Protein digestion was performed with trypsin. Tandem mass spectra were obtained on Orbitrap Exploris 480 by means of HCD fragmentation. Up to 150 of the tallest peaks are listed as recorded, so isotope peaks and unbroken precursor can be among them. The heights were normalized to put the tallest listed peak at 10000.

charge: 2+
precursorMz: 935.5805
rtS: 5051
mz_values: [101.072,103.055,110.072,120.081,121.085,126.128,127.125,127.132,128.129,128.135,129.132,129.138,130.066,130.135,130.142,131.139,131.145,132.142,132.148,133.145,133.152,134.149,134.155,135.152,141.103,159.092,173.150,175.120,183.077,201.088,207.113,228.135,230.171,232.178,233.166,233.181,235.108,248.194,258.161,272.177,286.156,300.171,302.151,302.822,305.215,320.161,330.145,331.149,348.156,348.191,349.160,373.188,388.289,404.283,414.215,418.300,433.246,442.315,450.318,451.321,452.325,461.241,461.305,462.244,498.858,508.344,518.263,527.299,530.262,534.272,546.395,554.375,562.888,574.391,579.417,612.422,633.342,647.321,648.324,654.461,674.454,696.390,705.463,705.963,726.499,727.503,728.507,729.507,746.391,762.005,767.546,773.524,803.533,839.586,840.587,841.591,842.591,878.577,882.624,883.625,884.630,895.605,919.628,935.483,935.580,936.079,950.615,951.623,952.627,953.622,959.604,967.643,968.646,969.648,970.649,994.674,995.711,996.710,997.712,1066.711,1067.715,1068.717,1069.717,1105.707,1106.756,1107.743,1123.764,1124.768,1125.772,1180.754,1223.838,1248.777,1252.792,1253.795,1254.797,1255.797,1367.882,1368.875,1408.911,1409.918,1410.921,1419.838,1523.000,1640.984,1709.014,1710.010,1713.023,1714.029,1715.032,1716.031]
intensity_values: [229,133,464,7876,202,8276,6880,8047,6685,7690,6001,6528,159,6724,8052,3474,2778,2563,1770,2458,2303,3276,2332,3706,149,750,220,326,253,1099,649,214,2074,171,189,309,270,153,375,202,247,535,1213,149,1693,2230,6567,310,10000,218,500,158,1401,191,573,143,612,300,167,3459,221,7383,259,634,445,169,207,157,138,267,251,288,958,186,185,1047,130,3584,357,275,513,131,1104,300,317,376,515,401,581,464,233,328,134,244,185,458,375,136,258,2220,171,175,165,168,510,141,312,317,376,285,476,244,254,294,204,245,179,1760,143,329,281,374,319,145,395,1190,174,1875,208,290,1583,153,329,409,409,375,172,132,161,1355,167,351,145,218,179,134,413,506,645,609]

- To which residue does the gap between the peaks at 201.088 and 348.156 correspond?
  The step is 147.068; phenylalanine (F) has residue mass 147.068 and matches it.

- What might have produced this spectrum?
  [Acetyl]-ASFIWVQLK[TMTpro]K[TMTpro], very strong, 99%

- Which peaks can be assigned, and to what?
    451.321 y1 +K[TMTpro]
  883.625 y2 +K[TMTpro]
  996.710 y3 +L
  1124.768 y4 +Q
  1223.838 y5 +V
  612.422 y5^2+
  1409.918 y6 +W
  705.463 y6^2+
  1523.000 y7 +I
  762.005 y7^2+
  201.088 b2 +[Acetyl]-AS
  348.156 b3 +F
  461.241 b4 +I
  647.321 b5 +W
  746.391 b6 +V
  1419.838 b9 +QLK[TMTpro]
  1106.756 y4-H2O
  1107.743 y4-NH3
  183.077 b2-H2O
  330.145 b3-H2O
  320.161 a3
  433.246 a4
  935.580 p^2+
  207.113 internal-SF-CO
  228.135 internal-VQ
  235.108 internal-SF
  258.161 internal-WV-CO
  272.177 internal-IW-CO
  286.156 internal-WV
  300.171 internal-IW
  348.191 internal-SFI
  414.215 internal-WVQ
  527.299 internal-IWVQ
  534.272 internal-SFIW
  546.395 internal-LK[TMTpro]
  674.454 internal-QLK[TMTpro]
  773.524 internal-VQLK[TMTpro]
  101.072 Imm-Q
  120.081 Imm-F
  159.092 Imm-W
  305.215 intact tag
  126.128 reporter
  127.125 reporter
  127.132 reporter
  128.129 reporter
  128.135 reporter
  129.132 reporter
  129.138 reporter
  130.135 reporter
  130.142 reporter
  131.139 reporter
  131.145 reporter
  132.142 reporter
  132.148 reporter
  133.145 reporter
  133.152 reporter
  134.149 reporter
  134.155 reporter
  135.152 reporter
  121.085 Imm-F 13C
  331.149 b3-H2O 13C
  349.160 b3 13C
  452.325 y1 13C
  462.244 b4 13C
  648.324 b5 13C
  705.963 y6^2+ 13C
  884.630 y2 13C
  936.079 p^2+ 13C
  997.712 y3 13C
  1125.772 y4 13C
  1410.921 y6 13C

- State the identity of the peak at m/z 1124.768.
  That's y4 at m/z 1124.768, in other words the last 4 residues (QLKK), charge 1+.